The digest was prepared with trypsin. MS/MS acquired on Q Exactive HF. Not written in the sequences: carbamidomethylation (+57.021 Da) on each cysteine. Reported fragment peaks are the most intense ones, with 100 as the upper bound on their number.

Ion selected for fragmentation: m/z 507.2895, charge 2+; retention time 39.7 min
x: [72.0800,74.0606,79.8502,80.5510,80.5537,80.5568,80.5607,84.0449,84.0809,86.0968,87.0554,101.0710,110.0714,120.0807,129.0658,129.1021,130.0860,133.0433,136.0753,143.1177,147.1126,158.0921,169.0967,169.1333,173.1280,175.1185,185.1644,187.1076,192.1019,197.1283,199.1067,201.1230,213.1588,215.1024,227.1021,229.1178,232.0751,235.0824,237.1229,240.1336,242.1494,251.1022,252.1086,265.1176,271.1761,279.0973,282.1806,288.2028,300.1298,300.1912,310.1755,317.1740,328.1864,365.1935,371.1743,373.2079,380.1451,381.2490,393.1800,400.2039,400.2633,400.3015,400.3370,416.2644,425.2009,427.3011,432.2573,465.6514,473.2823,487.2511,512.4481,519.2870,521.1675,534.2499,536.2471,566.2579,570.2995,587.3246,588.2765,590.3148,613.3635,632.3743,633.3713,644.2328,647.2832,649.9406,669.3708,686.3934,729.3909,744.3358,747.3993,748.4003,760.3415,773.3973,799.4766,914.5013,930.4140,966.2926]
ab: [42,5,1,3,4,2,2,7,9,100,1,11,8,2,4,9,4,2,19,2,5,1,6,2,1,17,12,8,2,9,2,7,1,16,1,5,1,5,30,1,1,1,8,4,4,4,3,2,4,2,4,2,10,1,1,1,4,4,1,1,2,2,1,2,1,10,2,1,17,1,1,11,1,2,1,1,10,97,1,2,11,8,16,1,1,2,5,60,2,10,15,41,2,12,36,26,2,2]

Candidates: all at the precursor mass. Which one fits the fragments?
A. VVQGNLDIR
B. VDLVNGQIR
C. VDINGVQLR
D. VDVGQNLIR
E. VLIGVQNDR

Answer: B
Matched b and y ions stand at 3 for A, 10 for B, 8 for C, 5 for D and 3 for E.

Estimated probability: 0.99
Interpreted peaks: 86.0968 imm(L/I) | 587.3246 y5+ | 686.3934 y6+ | 72.0800 imm(V) | 799.4766 y7+ | 914.5013 y8+ | 175.1185 y1+ | 473.2823 y4+ | 215.1024 b2+ | 185.1644 int LV-CO | 101.0710 imm(Q) | 328.1864 b3+ | 570.2995 y5-NH3+ | 187.1076 a2+ | 84.0449 imm(Q-NH3) | 201.1230 int DL-CO | 229.1178 int DL | 669.3708 y6-NH3+ | 300.1298 int NGQ | 310.1755 b3-H2O+ | 271.1761 y2-NH3+ | 288.2028 y2+ | 300.1912 a3+ | 416.2644 y3+ | 87.0554 imm(N) | 213.1588 int LV | 158.0921 y1-NH3+ | 242.1494 int QI
Probable co-eluting peptide: TYDLSGSIR/2 at m/z 506.26, with 265.1176 b2+ | 380.1451 b3+ | 432.2573 y4+ | 519.2870 y5+ | 632.3743 y6+ | 747.3993 y7+